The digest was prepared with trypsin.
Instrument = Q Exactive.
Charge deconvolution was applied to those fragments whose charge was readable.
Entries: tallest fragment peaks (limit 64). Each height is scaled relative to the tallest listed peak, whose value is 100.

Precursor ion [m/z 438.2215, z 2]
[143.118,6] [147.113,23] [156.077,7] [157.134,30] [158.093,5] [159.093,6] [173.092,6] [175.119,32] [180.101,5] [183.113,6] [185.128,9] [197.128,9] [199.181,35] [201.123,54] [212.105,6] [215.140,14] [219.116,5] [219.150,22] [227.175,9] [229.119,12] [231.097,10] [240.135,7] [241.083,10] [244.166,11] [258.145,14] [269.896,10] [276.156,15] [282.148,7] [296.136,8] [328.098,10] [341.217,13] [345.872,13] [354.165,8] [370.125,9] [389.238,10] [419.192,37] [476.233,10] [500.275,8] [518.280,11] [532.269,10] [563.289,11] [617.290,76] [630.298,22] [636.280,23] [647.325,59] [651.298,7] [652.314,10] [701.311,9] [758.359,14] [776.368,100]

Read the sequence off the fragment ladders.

The precursor's neutral mass is 874.428 Da, given m/z 438.2215 and charge 2+.

y ladder, starting at 19.018 for water plus a proton, read from the C-terminus:
y1 147.113: +128.095 = K
y2 276.156: +129.043 = E
y3 389.238: +113.082 = L/I
y4 518.280: +129.042 = E
y5 647.325: +129.045 = E
y6 776.368: +129.043 = E
Gap between the last y ion and the whole peptide (MH+): 99.07 = V

Peptide match VEEELEK; calc. mass 874.428 Da. The mass differences alone cannot distinguish L from I.

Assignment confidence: very high, 99%
Interpreted peaks:
* 147.11 = y1
* 201.12 = a2
* 229.12 = b2
* 258.15 = y2-H2O
* 276.16 = y2
* 389.24 = y3
* 500.28 = y4-H2O
* 518.28 = y4
* 630.30 = y5-NH3
* 647.33 = y5
* 758.36 = y6-H2O
* 776.37 = y6